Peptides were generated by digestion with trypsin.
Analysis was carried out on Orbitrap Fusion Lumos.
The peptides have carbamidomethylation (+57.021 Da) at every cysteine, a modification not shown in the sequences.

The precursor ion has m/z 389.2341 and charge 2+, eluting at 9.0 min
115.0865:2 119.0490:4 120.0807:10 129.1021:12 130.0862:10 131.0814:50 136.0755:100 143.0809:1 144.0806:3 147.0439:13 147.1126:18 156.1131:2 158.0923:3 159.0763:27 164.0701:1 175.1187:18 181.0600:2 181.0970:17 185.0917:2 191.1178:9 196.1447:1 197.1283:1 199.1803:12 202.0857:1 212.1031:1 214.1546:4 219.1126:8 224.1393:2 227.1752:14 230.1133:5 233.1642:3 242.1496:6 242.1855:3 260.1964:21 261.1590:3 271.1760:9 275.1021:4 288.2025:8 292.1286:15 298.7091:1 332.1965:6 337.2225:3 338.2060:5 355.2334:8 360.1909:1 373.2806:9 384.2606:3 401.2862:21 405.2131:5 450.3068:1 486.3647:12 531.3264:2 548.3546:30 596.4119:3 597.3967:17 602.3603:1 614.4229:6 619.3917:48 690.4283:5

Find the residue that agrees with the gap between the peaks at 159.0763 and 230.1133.
The gap comes to 71.0370. The residue that fits is alanine (A), residue mass 71.0371.

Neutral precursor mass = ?
By the relation M = (m/z − 1.00728) × 2, M is 776.454 Da.

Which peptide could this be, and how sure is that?
SAAFLLR
P(correct): 0.99

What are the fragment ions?
131.0814: a2
619.3917: y5
548.3546: y4
159.0763: b2
401.2862: y3
175.1187: y1
120.0807: Imm-F
271.1760: y2-NH3
288.2025: y2
332.1965: internal-AFL
230.1133: b3
690.4283: y6
384.2606: y3-NH3
158.0923: y1-NH3
531.3264: y4-NH3
602.3603: y5-NH3
212.1031: b3-H2O

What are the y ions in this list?
y1, y2, y3, y4, y5 and y6.

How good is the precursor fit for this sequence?
Expected m/z 389.2345; deviation -1.1 ppm.

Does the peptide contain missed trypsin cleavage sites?
There are none.

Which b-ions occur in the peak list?
b2 and b3.